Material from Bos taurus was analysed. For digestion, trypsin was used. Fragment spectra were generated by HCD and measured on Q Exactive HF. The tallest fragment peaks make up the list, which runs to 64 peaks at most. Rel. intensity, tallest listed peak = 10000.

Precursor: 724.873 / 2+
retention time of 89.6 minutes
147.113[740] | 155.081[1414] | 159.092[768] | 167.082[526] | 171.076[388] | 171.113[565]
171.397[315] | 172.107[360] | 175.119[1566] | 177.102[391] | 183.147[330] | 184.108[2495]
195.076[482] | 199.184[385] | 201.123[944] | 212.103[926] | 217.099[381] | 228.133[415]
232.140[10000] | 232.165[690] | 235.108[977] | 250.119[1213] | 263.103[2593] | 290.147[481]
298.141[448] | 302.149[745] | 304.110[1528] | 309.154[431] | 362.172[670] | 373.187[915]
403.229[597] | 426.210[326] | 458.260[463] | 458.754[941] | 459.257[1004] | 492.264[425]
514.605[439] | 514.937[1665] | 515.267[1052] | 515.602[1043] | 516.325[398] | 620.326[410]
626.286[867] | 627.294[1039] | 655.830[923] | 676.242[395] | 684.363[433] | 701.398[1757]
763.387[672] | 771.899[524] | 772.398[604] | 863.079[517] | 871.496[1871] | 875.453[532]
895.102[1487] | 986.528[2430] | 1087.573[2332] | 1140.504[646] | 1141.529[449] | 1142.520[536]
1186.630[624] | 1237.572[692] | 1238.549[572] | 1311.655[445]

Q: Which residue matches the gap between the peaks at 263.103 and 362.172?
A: gap=99.069; residue=valine (V); residue mass=99.068

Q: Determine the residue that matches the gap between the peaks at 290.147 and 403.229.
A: The gap amounts to 113.082; the matching residue is leucine or isoleucine (L/I) at residue mass 113.084.

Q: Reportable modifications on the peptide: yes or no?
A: Modifications to report: none.

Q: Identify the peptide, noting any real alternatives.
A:
1) FDVTDGINALIDR - 99%

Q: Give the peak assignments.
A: 175.12 = y1, 290.15 = y2, 403.23 = y3, 701.40 = y6, 871.50 = y8, 986.53 = y9, 1087.57 = y10, 1186.63 = y11, 263.10 = b2, 362.17 = b3, 684.36 = y6-NH3, 235.11 = a2